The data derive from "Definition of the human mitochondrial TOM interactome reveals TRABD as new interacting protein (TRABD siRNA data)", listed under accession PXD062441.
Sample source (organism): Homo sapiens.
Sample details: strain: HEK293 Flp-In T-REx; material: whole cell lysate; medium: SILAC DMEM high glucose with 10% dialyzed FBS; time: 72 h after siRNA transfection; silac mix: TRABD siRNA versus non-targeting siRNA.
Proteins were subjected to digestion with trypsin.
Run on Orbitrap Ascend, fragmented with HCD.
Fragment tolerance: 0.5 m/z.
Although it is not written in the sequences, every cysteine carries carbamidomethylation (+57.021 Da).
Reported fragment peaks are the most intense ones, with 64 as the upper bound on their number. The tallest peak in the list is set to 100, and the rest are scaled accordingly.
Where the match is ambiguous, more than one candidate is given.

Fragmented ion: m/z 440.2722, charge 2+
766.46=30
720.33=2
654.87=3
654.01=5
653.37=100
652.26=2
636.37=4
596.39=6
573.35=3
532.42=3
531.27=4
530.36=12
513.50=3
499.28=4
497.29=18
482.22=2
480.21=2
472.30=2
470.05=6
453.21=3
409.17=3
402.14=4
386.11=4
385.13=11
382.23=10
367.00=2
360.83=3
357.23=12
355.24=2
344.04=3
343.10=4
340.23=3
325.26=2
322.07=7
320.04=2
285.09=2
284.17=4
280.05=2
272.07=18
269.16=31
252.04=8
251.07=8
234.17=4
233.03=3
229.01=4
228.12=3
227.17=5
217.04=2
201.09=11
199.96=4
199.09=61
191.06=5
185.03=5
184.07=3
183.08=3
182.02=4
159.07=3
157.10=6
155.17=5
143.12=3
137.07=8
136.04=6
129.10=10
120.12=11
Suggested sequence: IIGVDINK(+8.01) (99%)
Modified residues: a heavy SILAC label on K8
Elemental formula: C33[13C]6H70N8[15N]2O12
Theoretical neutral mass: 878.5317 Da
Intensity explained: 55%
Bonds covered: 7 of 7
Protein: Alcohol dehydrogenase class-3 (ADH5, P11766)
Protein positions: 219-226
Protein's organism: Homo sapiens
Measured neutral mass: 878.530 Da
Residues whose order the peaks leave open: none
Interpreted peaks:
y1-18: 137.07
y1: 155.17
a2: 199.09
b2: 227.17
y2-17: 252.04
y2: 269.16
b3: 284.17
y3: 382.23
y4: 497.29
y5: 596.39
y6-17: 636.37
y6: 653.37
y7: 766.46